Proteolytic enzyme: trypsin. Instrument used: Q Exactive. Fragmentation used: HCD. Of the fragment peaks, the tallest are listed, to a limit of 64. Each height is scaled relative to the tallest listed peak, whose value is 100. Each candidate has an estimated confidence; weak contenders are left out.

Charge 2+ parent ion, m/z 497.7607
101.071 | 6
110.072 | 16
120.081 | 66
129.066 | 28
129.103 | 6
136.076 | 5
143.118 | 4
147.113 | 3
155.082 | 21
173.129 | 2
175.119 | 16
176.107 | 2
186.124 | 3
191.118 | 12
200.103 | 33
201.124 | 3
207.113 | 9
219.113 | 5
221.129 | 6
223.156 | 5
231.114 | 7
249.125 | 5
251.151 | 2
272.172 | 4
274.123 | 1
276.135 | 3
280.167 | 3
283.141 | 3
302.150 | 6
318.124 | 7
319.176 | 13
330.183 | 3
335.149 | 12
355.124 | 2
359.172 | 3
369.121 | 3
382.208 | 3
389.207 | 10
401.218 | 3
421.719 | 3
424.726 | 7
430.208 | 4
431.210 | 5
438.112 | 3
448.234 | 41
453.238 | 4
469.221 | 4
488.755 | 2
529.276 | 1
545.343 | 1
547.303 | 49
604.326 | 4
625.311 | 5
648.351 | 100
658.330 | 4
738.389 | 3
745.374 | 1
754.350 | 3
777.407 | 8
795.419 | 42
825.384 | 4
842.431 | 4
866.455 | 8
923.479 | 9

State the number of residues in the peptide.
Peptide length = 9 residues.

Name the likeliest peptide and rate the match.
{"AGAFTVIC[Carbamidomethyl]R": "firm"}

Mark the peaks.
175.119 is y1; 335.149 is y2; 448.234 is y3; 547.303 is y4; 648.351 is y5; 795.419 is y6; 866.455 is y7; 923.479 is y8; 129.066 is b2; 200.103 is b3; 318.124 is y2-NH3; 431.210 is y3-NH3; 777.407 is y6-H2O; 389.207 is y6-H2O++; 424.726 is y7-H2O++; 453.238 is y8-H2O++; 430.208 is b5-H2O; 529.276 is b6-H2O; 101.071 is a2; 488.755 is prec-H2O++; 173.129 is int(TV-CO); 191.118 is int(AF-CO); 201.124 is int(TV); 219.113 is int(AF); 221.129 is int(FT-CO); 231.114 is int(FT-H2O); 249.125 is int(FT); 274.123 is int(IC[Carbamidomethyl]); 276.135 is int(GAF); 120.081 is F immonium

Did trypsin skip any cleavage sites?
No, none.

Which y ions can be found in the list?
y1, y2, y3, y4, y5, y6, y7 and y8.

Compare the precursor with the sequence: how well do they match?
Referenced to the computed m/z of 497.7606, the error is +0.3 ppm.

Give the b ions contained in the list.
b2 and b3.